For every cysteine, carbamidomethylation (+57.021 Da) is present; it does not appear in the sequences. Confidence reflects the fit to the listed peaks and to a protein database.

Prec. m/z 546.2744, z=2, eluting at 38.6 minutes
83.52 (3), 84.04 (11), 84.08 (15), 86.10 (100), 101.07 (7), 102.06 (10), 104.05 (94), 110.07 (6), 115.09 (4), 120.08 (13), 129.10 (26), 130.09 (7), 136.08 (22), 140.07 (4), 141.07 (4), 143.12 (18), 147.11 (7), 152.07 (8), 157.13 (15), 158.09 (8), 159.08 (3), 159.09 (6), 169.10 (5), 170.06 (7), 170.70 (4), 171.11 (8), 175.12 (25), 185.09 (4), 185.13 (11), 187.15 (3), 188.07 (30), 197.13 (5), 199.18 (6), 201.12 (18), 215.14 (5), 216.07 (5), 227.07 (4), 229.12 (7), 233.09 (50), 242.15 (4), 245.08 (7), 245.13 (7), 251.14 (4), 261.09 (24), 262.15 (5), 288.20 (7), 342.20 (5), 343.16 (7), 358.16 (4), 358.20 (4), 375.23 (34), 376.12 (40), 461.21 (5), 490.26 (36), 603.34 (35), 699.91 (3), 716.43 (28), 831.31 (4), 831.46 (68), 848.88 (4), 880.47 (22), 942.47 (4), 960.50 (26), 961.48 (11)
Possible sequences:
  MEDLLDLSR (99%)
Mods: none
Formula: C45H78N12O17S
Calculated monoisotopic mass: 1090.5329 Da
Error: +1.3 ppm
Intensity explained: 65%
Bond coverage: 8 of 8
Observed mass: 1090.534 Da
Residues the ladder does not order: none
Fragment matches: y1 at 175.12 | y2 at 262.15 | y3 at 375.23 | y4 at 490.26 | y5 at 603.34 | y6 at 716.43 | y7 at 831.46 | y8 at 960.50 | b2 at 261.09 | b3 at 376.12 | y1-17 at 158.09 | y2-17 at 245.13 | a2 at 233.09 | int. LS at 201.12 | int. ED-18 at 227.07 | int. DL at 229.12 | int. ED at 245.08 | int. DLL at 342.20 | int. EDL at 358.16 | E-18 immonium at 84.04 | L/I immonium at 86.10 | E immonium at 102.06 | M immonium at 104.05

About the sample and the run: Species listed for the study: Anaerostipes caccae and Pseudoramibacter alactolyticus. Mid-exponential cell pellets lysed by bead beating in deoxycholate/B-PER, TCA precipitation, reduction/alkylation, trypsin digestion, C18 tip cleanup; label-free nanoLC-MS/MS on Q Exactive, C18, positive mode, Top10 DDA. Conditions of this sample: material: cells; time: mid-exponential phase. For digestion, trypsin was used. Instrument: Q Exactive, HCD.